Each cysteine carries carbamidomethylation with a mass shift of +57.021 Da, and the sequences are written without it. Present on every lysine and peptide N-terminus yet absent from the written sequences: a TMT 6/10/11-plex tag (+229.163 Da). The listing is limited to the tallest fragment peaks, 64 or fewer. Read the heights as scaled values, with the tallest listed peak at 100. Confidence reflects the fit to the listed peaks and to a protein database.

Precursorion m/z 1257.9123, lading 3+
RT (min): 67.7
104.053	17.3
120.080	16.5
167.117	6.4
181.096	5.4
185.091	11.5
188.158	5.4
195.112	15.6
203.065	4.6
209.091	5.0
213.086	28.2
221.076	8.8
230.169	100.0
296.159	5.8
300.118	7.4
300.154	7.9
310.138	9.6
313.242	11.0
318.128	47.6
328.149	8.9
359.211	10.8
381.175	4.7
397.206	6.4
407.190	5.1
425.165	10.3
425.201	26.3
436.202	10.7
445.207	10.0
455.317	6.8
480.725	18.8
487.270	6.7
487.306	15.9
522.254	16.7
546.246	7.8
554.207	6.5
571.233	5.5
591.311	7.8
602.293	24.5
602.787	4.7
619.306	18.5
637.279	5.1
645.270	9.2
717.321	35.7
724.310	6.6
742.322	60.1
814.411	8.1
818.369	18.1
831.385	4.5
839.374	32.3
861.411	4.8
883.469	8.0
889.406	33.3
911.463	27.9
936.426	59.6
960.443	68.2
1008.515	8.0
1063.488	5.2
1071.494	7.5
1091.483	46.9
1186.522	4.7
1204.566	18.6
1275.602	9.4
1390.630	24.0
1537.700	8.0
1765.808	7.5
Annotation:
221.076 → y_2 +DS
318.128 → y_3 +P
645.270 → y_6 +PTE
742.322 → y_7 +P
839.374 → y_8 +P
936.426 → y_9 +P
359.211 → b_1 +E
487.270 → b_2 +Q
602.293 → b_3 +D
717.321 → b_4 +D
818.369 → b_5 +T
889.406 → b_6 +A
960.443 → b_7 +A
1091.483 → b_8 +M
1204.566 → b_9 +L
1275.602 → b_10 +A
1390.630 → b_11 +D
1537.700 → b_12 +F
1765.808 → b_14 +ID
203.065 → y_2-H2O
300.118 → y_3-H2O
724.310 → y_7-H2O
861.411 → a_6
1063.488 → a_8
167.117 → internal PP-CO
185.091 → internal PD-CO
195.112 → internal PP
213.086 → internal PD
296.159 → internal PPT
300.154 → internal LAD
310.138 → internal PPD
328.149 → internal PTE
425.165 → internal PPDD
425.201 → internal PPTE
455.317 → internal KP
487.306 → internal EK
522.254 → internal PPPTE
554.207 → internal PPDDE
619.306 → internal PPPPTE
637.279 → internal PPTEPD
814.411 → internal PDDEK
911.463 → internal PPDDEK
104.053 → immonium M
120.080 → immonium F
230.169 → tag ion
Call: EQDDTAAMLADFIDCPPDDEKPPPPTEPDS 0.99
Modified residues: only the fixed ones | Elemental formula: C156[13C]8H249N35[15N]2O60S2 | Calculated mass: 3770.7221 Da | Mass error: -1.9 ppm | Share of listed intensity explained: 87% | Cleavages seen: 19 of 29 | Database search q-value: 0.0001 | Measured neutral mass: 3770.715 Da | Order taken from the database: I13-D14, C15-K21, P25-E27, D29-S30

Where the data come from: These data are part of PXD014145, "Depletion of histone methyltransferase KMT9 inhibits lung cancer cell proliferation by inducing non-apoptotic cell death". The specimen is from Homo sapiens. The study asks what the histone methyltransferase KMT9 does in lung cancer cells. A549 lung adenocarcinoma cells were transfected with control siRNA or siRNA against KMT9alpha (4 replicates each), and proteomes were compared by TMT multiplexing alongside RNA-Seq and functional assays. Conditions of this sample: strain: A549; material: cells; time: 3 days after transfection; medium: DMEM with 10% fetal calf serum; mixed conditions: siControl and siKMT9alpha knock-down, 4 replicates each. The sample was digested using trypsin. Instrument = Q Exactive; fragmentation = HCD.